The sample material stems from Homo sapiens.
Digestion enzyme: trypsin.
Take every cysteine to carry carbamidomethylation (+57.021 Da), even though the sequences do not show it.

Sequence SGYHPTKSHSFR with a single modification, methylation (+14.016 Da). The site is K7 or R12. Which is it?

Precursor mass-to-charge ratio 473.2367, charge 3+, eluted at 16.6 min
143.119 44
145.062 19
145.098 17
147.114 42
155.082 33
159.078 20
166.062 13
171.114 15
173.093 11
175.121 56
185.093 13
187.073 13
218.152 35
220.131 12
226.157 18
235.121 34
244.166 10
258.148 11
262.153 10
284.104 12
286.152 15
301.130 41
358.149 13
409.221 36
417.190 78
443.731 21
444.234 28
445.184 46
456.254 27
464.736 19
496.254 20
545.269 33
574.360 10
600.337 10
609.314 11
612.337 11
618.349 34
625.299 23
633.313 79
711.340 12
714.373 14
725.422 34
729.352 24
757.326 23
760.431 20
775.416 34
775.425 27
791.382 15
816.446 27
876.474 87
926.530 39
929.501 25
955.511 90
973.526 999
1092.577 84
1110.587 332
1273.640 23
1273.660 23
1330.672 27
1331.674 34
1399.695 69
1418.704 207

y1 at 175.121, y3 at 409.221 and y5 at 633.313 can be matched with the modification on K7, but not with it on R12. The peptide is SGYHPTK(+14.02)SHSFR, with the modification on K7.

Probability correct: 0.90
Ion assignments: y1 = 175.121, y3 = 409.221, y5 = 633.313, y6 = 775.425, y7 = 876.474, y8 = 973.526, y9 = 1110.587, y10 = 1273.640, y11 = 1330.672, b2 = 145.062, b4 = 445.184, y8-H2O = 955.511, y9-H2O = 1092.577, a4 = 417.190, TK(+14.02)-H2O internal = 226.157, HP internal = 235.121, TK(+14.02) internal = 244.166, YH internal = 301.130, y11 isotope = 1331.674